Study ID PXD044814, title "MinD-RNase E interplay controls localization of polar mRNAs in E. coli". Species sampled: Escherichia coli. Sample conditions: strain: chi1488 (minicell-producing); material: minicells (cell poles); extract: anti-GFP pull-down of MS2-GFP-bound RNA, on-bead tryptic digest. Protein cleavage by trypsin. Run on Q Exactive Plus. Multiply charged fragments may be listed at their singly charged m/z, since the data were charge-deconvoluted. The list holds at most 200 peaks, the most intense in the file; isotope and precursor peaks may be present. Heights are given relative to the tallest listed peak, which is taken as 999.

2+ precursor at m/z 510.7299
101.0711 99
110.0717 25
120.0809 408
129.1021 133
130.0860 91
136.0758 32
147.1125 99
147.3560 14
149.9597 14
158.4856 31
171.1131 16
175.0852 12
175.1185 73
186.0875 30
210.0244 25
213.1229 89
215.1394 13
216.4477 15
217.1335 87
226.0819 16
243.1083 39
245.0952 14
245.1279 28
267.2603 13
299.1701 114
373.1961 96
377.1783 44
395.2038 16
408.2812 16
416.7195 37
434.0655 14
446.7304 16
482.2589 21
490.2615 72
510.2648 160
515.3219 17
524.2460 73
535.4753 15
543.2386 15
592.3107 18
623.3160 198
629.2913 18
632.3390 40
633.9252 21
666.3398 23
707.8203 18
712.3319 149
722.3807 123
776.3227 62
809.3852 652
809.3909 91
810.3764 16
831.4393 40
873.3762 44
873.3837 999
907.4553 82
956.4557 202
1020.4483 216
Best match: FPM[Oxidation]M[Oxidation]STFK (99%)
PTMs: oxidation on M3 and oxidation on M4; Elemental formula: C46H69N9O13S2; Calculated monoisotopic mass: 1019.4456 Da; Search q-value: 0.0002; Protein match: Beta-lactamase (blaTEM-1, Q4AE67); Position in protein: 64-71; Protein's organism: Escherichia coli; Observed mass: 1019.445 Da
Assigned peaks:
* 120.0809 = immonium F
* 129.1021 = y1-18
* 130.0860 = y1-17
* 147.1125 = y1
* 217.1335 = a2
* 245.1279 = b2
* 482.2589 = y4
* 629.2913 = y5
* 712.3319 = y6-64
* 776.3227 = y6
* 809.3852 = y7-64
* 873.3837 = y7
* 1020.4483 = p